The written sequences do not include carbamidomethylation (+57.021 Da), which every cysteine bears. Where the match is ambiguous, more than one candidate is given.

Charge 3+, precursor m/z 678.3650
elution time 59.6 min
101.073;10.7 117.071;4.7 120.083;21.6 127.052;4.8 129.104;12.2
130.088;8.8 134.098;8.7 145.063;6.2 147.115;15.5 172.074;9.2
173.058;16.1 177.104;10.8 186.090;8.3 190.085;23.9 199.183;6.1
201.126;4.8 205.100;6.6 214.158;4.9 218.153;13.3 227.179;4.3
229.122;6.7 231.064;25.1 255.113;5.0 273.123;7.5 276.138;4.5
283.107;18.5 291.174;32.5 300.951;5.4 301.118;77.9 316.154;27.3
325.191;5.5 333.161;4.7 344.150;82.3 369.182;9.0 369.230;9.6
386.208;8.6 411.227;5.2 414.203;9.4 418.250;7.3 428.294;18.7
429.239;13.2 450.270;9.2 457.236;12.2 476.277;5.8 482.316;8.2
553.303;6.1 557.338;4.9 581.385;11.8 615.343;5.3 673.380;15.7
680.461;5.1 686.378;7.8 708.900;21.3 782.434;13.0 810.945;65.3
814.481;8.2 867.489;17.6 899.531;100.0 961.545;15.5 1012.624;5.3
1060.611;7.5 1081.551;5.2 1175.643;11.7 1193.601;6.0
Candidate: NGQIGFAGLDVFKEEPLAK
Confidence: strong, 90%
Modifications: none
Elemental formula: C93H145N23O28
Measured neutral mass: 2032.073 Da
Order taken from the database: N1-G2, G8-L9, P16-L17
Ion assignments: {"y1": 147.115, "y2": 218.153, "y4": 428.294, "y5": 557.338, "y6": 686.378, "y7": 814.481, "y8": 961.545, "y9": 1060.611, "y10": 1175.643, "y12²⁺": 673.380, "y13²⁺": 708.900, "y14²⁺": 782.434, "y15²⁺": 810.945, "y16²⁺": 867.489, "b2": 172.074, "y1-H2O": 129.104, "y1-NH3": 130.088, "y2-NH3": 201.126, "b3-NH3": 283.107, "internal GFA": 276.138, "internal GFAG": 333.161, "internal EPLA": 411.227, "immonium Q": 101.073, "immonium F": 120.083}

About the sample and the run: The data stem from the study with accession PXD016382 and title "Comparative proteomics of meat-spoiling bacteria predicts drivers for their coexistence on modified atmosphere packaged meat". Experimental condition: material: bacterial cells; medium: meat simulation medium; time: exponential growth phase. The proteins underwent trypsin digestion. Note that the data were acquired on Q Exactive HF-X with HCD fragmentation.